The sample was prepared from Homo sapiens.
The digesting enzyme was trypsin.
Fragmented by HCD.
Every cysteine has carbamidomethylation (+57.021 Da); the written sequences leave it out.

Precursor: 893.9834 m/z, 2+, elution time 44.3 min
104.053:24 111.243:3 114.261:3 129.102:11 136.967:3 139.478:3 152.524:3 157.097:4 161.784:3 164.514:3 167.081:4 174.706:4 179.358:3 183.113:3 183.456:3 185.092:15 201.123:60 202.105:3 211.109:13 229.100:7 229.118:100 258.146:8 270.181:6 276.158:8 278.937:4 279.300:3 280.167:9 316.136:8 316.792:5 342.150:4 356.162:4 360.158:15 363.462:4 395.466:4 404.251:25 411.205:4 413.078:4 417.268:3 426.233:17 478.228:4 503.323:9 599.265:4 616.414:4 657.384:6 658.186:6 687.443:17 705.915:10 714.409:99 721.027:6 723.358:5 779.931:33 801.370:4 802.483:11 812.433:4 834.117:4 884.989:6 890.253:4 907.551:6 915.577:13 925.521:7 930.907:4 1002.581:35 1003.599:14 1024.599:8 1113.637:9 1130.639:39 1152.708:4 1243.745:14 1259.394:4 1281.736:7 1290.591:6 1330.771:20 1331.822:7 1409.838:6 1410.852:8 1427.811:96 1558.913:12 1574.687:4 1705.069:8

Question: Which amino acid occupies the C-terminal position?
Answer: K, that is, lysine.

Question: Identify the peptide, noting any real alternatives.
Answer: EVMPSIQSLDALVKEK [99%]

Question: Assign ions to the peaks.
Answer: 229.12 (b(2)+), 714.41 (y(13)++), 1427.81 (y(13)+), 201.12 (a(2)+), 1130.64 (y(10)+), 1002.58 (y(9)+), 779.93 (y(14)++), 404.25 (y(3)+), 104.05 (imm(M)), 1330.77 (y(12)+), 426.23 (internal PSIQ), 687.44 (y(6)+), 185.09 (internal PS), 360.16 (b(3)+), 1243.75 (y(11)+), 211.11 (b(2)-H2O+), 802.48 (y(7)+), 129.10 (y(1)-H2O+), 503.32 (y(4)+), 1113.64 (y(10)-NH3+), 276.16 (y(2)+), 258.15 (y(2)-H2O+), 316.14 (internal MPS), 229.10 (internal MP), 884.99 (p-H2O++), 157.10 (internal PS-CO), 342.15 (b(3)-H2O+), 616.41 (y(5)+), 812.43 (b(15)-NH3++), 167.08 (internal PS-H2O)

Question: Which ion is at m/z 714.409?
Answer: For m/z 714.409, the assignment is y(13)++: the last 13 residues (PSIQSLDALVKEK), charge 2+.

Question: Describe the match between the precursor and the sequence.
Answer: Theoretical m/z 893.9846; mass error -1.3 ppm.